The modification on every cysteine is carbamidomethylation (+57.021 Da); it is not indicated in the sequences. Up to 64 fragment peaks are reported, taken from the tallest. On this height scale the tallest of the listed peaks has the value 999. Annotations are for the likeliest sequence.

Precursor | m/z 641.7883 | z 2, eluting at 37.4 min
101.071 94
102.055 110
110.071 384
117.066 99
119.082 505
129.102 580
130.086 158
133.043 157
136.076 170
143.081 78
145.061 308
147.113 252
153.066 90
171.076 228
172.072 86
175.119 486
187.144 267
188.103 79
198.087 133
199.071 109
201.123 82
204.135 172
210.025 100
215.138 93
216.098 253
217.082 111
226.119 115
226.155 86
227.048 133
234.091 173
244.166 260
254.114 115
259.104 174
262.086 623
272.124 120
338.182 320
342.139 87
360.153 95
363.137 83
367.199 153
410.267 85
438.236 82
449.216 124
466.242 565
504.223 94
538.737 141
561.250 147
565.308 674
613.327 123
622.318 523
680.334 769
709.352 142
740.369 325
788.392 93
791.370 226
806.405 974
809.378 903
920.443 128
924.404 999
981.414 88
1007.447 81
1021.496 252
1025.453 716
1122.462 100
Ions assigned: y1 +K = 147.113 | y2 +G = 204.135 | y3 +Y = 367.199 | y4 +A = 438.236 | y6 +PS = 622.318 | y7 +S = 709.352 | y8 +P = 806.405 | y9 +N = 920.443 | y10 +T = 1021.496 | b2 +TC = 262.086 | b3 +T = 363.137 | y1-H2O = 129.102 | y1-NH3 = 130.086 | y8-H2O = 788.392 | a2 = 234.091 | internal SPS-H2O = 254.114 | internal SPS = 272.124 | imm(C(cam)) = 133.043 | imm(Y) = 136.076
Rank 1: TCTNPSPSAYGK (prob. 0.99)
Modified residues: only the fixed ones
Monoisotopic mass: 1281.5660 Da
Precursor error: -3.0 ppm
Bonds covered: 9 of 11
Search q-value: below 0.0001

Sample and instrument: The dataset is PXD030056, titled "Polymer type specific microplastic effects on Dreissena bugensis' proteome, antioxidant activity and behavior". The origin of the sample is Dreissena rostriformis bugensis. Quagga mussels (Dreissena bugensis) were exposed for nine days to microplastic particles of polyamide, polyethylene terephthalate, polystyrene or polylactic acid, or to ground mussel shell as a natural particle control. Behaviour, antioxidant enzyme activity and the digestive gland proteome were compared between exposure groups. The protease used was trypsin. Data were collected on Q Exactive HF-X.